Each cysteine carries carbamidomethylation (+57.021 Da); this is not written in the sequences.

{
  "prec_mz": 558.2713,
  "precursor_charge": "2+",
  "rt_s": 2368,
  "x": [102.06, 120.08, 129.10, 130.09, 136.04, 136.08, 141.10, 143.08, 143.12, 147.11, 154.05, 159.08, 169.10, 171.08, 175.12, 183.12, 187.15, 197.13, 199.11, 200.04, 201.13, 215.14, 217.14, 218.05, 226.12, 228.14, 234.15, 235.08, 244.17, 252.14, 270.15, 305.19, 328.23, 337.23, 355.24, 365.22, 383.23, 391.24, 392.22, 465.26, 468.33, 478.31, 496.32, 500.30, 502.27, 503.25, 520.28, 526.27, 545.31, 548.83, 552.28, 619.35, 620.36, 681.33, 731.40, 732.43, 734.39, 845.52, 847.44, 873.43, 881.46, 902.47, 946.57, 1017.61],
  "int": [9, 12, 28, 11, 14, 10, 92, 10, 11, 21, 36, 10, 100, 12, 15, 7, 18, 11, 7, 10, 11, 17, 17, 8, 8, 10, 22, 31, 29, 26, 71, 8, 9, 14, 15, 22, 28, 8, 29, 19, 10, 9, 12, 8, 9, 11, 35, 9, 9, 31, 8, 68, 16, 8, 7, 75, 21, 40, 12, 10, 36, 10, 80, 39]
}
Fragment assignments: 147.11 is y1 +K, 244.17 is y2 +P, 391.24 is y3 +F, 734.39 is y7, 881.46 is y8 +F, 235.08 is b2 +SM[Oxidation], 129.10 is y1-H2O, 130.09 is y1-NH3, 502.27 is y4-NH3, 171.08 is b2-CH4SO, 526.27 is parent-CH4SO^2, 120.08 is immonium F
Proposed peptide: SM[Oxidation]FGTGQFPK
How sure: 0.90
Molecular formula: C50H74N12O15S | Calculated mass: 1114.5117 Da | Explained intensity: 16% | Backbone bonds with an ion: 5 of 9 | From protein: Serine--tRNA ligase (serS, A0A2R8A418) | Protein's organism: Carnobacterium divergens | Order taken from the database: S1-M2, G4-Q7

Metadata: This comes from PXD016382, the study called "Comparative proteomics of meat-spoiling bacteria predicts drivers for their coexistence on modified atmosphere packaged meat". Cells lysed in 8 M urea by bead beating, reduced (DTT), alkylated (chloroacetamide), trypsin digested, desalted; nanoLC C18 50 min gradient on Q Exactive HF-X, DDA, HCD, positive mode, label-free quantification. Experimental condition: material: bacterial cells; medium: meat simulation medium; time: exponential growth phase. Enzyme used for proteolysis: trypsin. Instrument: Q Exactive HF-X (fragmentation by HCD).